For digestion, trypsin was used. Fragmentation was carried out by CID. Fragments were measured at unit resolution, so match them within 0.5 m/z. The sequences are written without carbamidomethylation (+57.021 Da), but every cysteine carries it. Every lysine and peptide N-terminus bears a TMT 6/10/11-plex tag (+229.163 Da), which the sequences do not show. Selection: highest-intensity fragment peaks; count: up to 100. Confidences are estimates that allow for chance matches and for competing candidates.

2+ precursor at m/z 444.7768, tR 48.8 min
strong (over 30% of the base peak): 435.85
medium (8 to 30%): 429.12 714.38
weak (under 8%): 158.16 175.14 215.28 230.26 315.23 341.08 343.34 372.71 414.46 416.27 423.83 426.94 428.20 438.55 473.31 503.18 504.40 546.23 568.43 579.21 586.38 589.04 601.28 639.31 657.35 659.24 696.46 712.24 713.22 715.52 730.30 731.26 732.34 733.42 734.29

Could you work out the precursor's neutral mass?
887.539 Da, the result of (m/z minus 1.00728) times 2.

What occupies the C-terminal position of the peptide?
Residue: arginine (R).

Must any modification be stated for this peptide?
No reportable modification.

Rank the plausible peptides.
AATLAGR
Match confidence: high
Competing matches: none found

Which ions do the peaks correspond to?
175.14: y(1), 586.38: b(4), 657.35: b(5), 714.38: b(6), 158.16: y(1)-NH3, 568.43: b(4)-H2O, 639.31: b(5)-H2O, 696.46: b(6)-H2O, 435.85: prec-H2O 2+, 715.52: b(6) isotope

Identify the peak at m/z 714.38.
At m/z 714.38: b(6), corresponding to the first 6 residues (AATLAG), charge 1+.